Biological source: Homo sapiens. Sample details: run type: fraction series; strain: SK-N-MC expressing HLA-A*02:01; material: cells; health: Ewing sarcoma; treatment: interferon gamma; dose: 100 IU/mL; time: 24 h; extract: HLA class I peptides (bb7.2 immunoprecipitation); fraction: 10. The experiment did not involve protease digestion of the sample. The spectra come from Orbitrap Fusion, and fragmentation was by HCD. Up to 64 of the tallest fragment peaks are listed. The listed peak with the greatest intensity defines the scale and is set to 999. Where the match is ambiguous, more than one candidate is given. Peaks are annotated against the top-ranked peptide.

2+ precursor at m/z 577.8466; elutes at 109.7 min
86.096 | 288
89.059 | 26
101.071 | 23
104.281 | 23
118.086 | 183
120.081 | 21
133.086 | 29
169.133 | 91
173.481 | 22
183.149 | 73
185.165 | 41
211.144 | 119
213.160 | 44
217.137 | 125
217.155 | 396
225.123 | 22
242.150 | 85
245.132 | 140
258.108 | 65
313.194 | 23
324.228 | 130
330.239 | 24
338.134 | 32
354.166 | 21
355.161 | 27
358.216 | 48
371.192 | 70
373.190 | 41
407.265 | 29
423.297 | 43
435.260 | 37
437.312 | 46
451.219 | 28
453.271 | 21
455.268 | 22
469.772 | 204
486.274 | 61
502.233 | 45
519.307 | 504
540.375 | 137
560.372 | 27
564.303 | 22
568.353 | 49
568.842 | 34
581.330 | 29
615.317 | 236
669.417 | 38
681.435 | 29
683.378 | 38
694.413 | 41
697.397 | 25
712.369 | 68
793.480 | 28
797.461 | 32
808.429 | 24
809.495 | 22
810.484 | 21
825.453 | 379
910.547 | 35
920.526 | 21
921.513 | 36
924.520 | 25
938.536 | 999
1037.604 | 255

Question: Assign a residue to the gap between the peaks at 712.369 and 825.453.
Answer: It works out to 113.084, which fits leucine or isoleucine (L/I) (residue mass 113.084).

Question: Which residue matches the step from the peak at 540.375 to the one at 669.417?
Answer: The spacing of 129.042 matches glutamate (E), whose residue mass is 129.043.

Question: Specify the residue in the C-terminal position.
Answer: The residue is valine (V).

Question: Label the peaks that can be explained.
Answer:
y1+ 118.086
y2+ 217.155
y3+ 330.239
y5+ 540.375
y6+ 669.417
b2+ 245.132
b3+ 358.216
b4+ 486.274
b5+ 615.317
b6+ 712.369
b7+ 825.453
b8+ 938.536
b9+ 1037.604
b7-NH3+ 808.429
b8-H2O+ 920.526
b8-NH3+ 921.513
a2+ 217.137
a7+ 797.461
a8+ 910.547
parent-H2O++ 568.842
internal PL-CO 183.149
internal LV-CO 185.165
internal PL 211.144
internal LV 213.160
internal LQ 242.150
internal QE 258.108
internal PLL 324.228
internal QEP 355.161
internal LQE 371.192
internal MLQ 373.190
internal PLLV 423.297
internal EPLL 453.271
internal MLQE 502.233
imm(L/I) 86.096
imm(Q) 101.071

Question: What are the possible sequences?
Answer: LMLQEPLLVV
Confidence: 0.99